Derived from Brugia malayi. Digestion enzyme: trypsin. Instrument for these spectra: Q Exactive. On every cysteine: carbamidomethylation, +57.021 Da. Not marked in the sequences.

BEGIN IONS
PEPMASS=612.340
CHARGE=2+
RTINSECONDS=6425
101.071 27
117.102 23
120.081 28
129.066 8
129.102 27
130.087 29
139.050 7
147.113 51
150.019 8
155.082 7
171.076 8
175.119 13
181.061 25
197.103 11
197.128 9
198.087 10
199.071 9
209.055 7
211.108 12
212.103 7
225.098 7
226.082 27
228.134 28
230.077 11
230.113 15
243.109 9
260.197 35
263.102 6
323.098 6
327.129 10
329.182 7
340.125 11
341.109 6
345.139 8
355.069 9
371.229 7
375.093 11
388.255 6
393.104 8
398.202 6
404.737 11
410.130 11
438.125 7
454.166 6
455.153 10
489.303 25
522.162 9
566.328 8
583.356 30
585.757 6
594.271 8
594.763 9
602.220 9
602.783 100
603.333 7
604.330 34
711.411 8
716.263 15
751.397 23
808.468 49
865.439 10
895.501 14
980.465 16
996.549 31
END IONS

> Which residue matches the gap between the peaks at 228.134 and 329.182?
The spacing comes out at 101.048. That corresponds to threonine (T), residue mass 101.048.

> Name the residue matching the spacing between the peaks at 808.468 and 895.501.
The separation is 87.033, consistent with serine (S) at residue mass 87.032.

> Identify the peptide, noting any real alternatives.
VQTSPGAPPTLR, 99%

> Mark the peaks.
101.071 Q immonium, 175.119 y(1), 211.108 b(2)-NH3, 228.134 b(2), 329.182 b(3), 398.202 b(4)-H2O, 404.737 y(8)++, 566.328 y(5)-NH3, 583.356 y(5), 603.333 prec-H2O++, 711.411 y(7), 808.468 y(8), 895.501 y(9), 996.549 y(10)
Another precursor seems to contribute: QNDNFDTQLK, charge 2, m/z 611.79; its peaks: 147.113 y(1), 243.109 b(2), 260.197 y(2), 388.255 y(3), 489.303 y(4), 604.330 y(5), 751.397 y(6), 865.439 y(7), 980.465 y(8)